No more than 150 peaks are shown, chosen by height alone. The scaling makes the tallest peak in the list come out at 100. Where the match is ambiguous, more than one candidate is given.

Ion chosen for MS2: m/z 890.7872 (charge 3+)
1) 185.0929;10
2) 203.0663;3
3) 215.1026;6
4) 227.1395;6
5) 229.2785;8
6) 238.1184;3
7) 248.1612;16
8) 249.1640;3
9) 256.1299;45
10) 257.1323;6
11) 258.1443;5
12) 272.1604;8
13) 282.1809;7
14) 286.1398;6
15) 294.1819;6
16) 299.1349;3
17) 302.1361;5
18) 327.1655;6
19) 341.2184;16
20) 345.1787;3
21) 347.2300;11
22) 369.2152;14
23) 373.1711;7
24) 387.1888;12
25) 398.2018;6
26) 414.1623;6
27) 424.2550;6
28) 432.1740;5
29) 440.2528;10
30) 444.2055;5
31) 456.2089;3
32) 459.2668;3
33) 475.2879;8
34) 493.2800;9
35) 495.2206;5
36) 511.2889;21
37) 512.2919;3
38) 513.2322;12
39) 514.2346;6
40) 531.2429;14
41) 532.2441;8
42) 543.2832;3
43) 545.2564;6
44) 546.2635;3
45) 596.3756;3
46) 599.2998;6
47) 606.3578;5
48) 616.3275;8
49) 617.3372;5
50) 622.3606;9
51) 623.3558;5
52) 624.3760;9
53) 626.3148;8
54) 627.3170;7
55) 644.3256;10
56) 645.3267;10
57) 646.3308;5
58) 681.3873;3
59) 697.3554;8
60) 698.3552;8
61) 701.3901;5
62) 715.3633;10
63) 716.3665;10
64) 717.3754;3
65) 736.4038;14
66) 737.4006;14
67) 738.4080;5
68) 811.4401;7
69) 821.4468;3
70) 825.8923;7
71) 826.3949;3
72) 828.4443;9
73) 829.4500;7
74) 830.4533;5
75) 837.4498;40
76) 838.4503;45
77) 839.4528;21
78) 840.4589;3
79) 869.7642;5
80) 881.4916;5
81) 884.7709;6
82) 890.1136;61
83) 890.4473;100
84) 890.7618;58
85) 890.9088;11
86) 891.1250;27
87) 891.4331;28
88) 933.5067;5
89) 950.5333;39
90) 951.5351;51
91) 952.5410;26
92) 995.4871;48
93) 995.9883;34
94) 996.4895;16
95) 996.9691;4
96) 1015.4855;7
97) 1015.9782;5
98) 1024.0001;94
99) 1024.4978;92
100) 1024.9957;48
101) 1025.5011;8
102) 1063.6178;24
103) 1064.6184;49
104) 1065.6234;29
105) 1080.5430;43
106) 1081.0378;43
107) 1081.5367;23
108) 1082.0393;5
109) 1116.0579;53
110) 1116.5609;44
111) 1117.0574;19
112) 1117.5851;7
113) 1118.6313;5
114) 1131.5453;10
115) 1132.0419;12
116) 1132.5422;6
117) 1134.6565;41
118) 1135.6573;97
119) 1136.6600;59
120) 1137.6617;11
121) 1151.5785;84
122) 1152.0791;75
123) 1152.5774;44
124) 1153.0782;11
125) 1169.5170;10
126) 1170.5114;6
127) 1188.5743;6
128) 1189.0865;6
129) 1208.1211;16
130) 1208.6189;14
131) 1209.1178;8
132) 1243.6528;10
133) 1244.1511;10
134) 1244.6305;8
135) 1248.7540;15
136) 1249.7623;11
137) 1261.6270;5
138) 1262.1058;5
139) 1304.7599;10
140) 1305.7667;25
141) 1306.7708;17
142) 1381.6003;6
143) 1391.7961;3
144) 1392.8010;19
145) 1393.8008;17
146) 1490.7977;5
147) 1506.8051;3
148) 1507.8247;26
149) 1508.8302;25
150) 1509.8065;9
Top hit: SPAIAALGPIERLPDFNQIC(cam)SNMR
Confidence: strong, 90%
Alternative assignments: -
Modifications: carbamidomethylation on C20; Monoisotopic mass: 2669.3418 Da; Error: -0.8 ppm; Bond coverage: 10 of 23; Source protein: Mitochondrial-processing peptidase subunit beta (Pmpcb, Q9CXT8); Protein positions: 462-485; Taxon: Mus musculus
Ion assignments: y17 2+ = 1024.0001 | y17 2+ M+1 = 1024.4978 | y20 2+ = 1151.5785 | y20 2+ M+1 = 1152.0791 | y19 2+ = 1116.0579 | y16 2+ = 995.4871 | y17 2+ M+2 = 1024.9957 | b3 = 256.1299 | y19 2+ M+1 = 1116.5609 | y20 2+ M+2 = 1152.5774 | y18 2+ M+1 = 1081.0378 | y18 2+ = 1080.5430 | y16 2+ M+1 = 995.9883 | y18 2+ M+2 = 1081.5367 | b6 = 511.2889 | y19 2+ M+2 = 1117.0574 | a4 = 341.2184 | y16 2+ M+2 = 996.4895 | y21 2+ = 1208.1211 | y21 2+ M+1 = 1208.6189 | b4 = 369.2152 | y20 2+ M+3 = 1153.0782 | b5 = 440.2528 | y9 = 1169.5170 | y22 2+ M+1 = 1244.1511 | b2 = 185.0929 | y22 2+ = 1243.6528 | b7 = 624.3760 | b6-H2O = 493.2800 | y17 2+ M+3 = 1025.5011 | y21 2+ M+2 = 1209.1178 | int(PAI) = 282.1809 | y17-NH3 2+ = 1015.4855 | y13 2+ = 825.8923 | int(PAIAA) = 424.2550 | b3 M+1 = 257.1323 | y11 = 1381.6003 | y9 M+1 = 1170.5114 | y18 2+ M+3 = 1082.0393 | y17-NH3 2+ M+1 = 1015.9782 | b7-H2O = 606.3578 | b3-H2O = 238.1184 | y13 2+ M+1 = 826.3949 | b6 M+1 = 512.2919 | b8 = 681.3873 | a7 = 596.3756
Another precursor seems to contribute: TAVDSGIALLTNFQVTK, 2+, precursor 889.49. Ions: y2 = 248.1612 | b3 = 272.1604 | y3 = 347.2300 | b4 = 387.1888 | y4 = 475.2879 | b6 = 531.2429 | y5 = 622.3606 | b7 = 644.3256 | b8 = 715.3633 | y6 = 736.4038 | b9 = 828.4443 | y7 = 837.4498 | y8 = 950.5333 | y9 = 1063.6178 | y10 = 1134.6565 | y12 = 1304.7599 | y13 = 1391.7961

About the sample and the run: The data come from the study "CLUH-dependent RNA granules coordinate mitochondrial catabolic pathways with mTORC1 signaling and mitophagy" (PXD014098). The analysed material came from Mus musculus. Enzyme used for proteolysis: trypsin. The peptide ions were fragmented by HCD; the mass spectrometer was Q Exactive.